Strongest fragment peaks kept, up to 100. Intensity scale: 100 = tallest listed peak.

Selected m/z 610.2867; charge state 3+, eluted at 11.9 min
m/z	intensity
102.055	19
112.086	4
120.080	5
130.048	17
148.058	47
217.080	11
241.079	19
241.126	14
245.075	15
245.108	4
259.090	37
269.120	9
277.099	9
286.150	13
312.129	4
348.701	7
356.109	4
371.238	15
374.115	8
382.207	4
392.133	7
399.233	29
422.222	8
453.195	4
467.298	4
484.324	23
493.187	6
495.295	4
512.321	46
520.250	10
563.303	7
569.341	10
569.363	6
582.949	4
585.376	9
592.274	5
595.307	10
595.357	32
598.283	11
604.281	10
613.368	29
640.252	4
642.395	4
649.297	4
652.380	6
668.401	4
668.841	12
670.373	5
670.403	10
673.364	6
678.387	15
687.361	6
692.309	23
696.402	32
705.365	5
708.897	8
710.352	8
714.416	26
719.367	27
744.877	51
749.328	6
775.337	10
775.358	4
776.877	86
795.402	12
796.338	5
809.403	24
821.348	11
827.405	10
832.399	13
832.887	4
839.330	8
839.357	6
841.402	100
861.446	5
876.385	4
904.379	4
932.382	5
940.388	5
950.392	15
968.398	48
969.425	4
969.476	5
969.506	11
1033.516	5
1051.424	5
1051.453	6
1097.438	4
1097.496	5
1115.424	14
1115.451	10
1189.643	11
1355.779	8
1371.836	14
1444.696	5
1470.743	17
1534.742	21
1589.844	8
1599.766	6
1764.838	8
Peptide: RELLTTM[Oxidation]GDRFTDEE
How sure: secure, 99%
Mods: oxidation on M7 | Elemental formula: C75H121N21O30S | Theoretical neutral mass: 1827.8309 Da | Intensity explained: 67% | Cleavages seen: 12 of 14 | Precursor neutral mass: 1827.838 Da | Order not fixed by the main ion series: R1-E2, G8-D9
Marked peaks: 841.40 b14 2+; 776.88 b13 2+; 968.40 y8; 148.06 y1; 512.32 b4; 259.09 y2-H2O; 595.36 b5-H2O; 696.40 b6-H2O; 613.37 b5; 399.23 b3; 719.37 b12 2+; 714.42 b6; 484.32 a4; 1534.74 b13-H2O; 102.06 Imm-E; 130.05 y1-H2O; 950.39 y8-H2O; 245.08 internal DE; 371.24 a3; 1115.42 y9; 832.40 b14-H2O 2+; 286.15 b2; 668.84 b11 2+; 217.08 internal TD; 969.51 b9-CH4SO; 1189.64 b10; 604.28 p-H2O 3+; 520.25 internal DRFT; 595.31 b10 2+; 585.38 a5; 269.12 b2-NH3; 277.10 y2; 374.12 y3-H2O; 710.35 b12-H2O 2+; 422.22 b7-H2O 2+; 348.70 b6-H2O 2+; 392.13 y3; 493.19 y4; 1033.52 b9; 120.08 Imm-F; 796.34 y6; 1051.42 y9-CH4SO; 861.45 b7; 382.21 b3-NH3; 832.89 b14-NH3 2+; 1097.44 y9-H2O; 640.25 y5; 495.30 b4-NH3; 112.09 Imm-R-NH3

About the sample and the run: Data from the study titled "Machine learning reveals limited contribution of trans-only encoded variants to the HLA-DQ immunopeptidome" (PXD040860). Organism: Homo sapiens. The sample: run type: fraction series; strain: IHW09060; material: HLA-homozygous B lymphoblastoid cells; medium: RPMI with 15% fetal bovine serum and sodium pyruvate; extract: HLA-DQ-bound peptides (SPVL3 antibody affinity eluate); fraction: RP-HPLC fraction 21. Note that the peptides were measured with no protease digestion. What were the spectra measured on? TripleTOF 5600.